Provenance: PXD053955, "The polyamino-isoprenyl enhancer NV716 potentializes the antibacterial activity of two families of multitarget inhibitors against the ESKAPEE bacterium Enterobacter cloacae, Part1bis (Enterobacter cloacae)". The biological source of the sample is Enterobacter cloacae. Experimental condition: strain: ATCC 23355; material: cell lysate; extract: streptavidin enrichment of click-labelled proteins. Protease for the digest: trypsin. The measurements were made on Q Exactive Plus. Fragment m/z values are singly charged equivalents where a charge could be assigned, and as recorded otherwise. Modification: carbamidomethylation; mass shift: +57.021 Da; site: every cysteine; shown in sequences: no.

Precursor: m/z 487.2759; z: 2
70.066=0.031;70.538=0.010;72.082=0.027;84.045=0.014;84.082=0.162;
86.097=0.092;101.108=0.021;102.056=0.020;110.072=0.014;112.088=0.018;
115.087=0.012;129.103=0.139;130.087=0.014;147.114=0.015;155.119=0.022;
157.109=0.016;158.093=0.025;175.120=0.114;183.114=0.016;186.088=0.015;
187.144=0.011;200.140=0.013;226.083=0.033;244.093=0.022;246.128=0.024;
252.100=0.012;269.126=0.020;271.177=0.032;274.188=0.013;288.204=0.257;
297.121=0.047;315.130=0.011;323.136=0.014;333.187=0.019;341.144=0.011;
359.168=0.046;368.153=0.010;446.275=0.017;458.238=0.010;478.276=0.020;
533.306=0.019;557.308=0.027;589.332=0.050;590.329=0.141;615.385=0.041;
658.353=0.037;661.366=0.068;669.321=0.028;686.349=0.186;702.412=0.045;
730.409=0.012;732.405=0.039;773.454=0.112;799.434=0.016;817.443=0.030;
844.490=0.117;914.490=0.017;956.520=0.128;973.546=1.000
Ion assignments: 72.08 imm(V), 84.05 imm(E-18), 86.10 imm(L/I), 102.06 imm(E), 112.09 imm(R-17), 157.11 y1-18, 158.09 y1-17, 175.12 y1, 271.18 y2-17, 288.20 y2, 359.17 b3, 458.24 b4, 478.28 precursor-18^2+, 557.31 b5, 615.39 y5, 658.35 a6, 669.32 b6-17, 686.35 b6, 730.41 y6, 799.43 b7, 817.44 y7, 973.55 precursor
Peptide call: RSDVVEIR (confidence 99%)
PTMs: none
Monoisotopic mass: 972.5352 Da
Measured neutral mass: 972.537 Da
Residues the ladder does not order: none